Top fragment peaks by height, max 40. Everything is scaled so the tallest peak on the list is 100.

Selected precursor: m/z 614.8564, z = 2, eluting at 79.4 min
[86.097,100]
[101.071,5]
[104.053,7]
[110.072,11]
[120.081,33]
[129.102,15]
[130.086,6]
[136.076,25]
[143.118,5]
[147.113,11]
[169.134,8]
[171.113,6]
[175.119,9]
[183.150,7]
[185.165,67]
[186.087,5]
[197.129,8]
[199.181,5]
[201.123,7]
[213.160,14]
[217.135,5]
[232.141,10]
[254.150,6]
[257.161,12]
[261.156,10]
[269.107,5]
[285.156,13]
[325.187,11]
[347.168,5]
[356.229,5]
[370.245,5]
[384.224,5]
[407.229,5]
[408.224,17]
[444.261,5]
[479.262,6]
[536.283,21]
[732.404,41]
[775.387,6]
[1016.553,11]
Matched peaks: 86.097 = immonium L/I, 120.081 = immonium F, 129.102 = y1-H2O+, 130.086 = y1-NH3+, 143.118 = IG-CO internal, 147.113 = y1+, 169.134 = PV-CO internal, 171.113 = IG internal, 185.165 = a2+, 197.129 = PV internal, 213.160 = b2+, 254.150 = PVG internal, 261.156 = y3+, 285.156 = IGGG internal, 325.187 = GGLP internal, 356.229 = a5+, 384.224 = b5+, 408.224 = y4+, 479.262 = y5+, 536.283 = y6+, 732.404 = y8+, 1016.553 = y12+
Suggested sequence: VIGGGLPVGAFGGK, probability 99%
Chemical formula: C57H93N15O15
Calculated monoisotopic mass: 1227.6976 Da
Measured neutral mass: 1227.698 Da
Stretches of unproven order: V1-I2, P7-V8

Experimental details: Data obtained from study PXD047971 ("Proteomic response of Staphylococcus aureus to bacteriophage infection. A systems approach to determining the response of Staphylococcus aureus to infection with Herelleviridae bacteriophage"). Origin (species): Staphylococcus aureus. The study asks how a phage-resistant clinical Staphylococcus aureus strain of sequence type 239 responds to infection with a Herelleviridae phage. Exponential cultures were either infected with phage vB_SauM-515A1 at MOI 10 or left uninfected for 30 min, in three biological replicates, and analysed by proteomics alongside transcriptomics. Recorded for this sample: strain: SA191REV (sequence type 239); material: cells; medium: LB. Digestion: trypsin. Run on Q Exactive HF.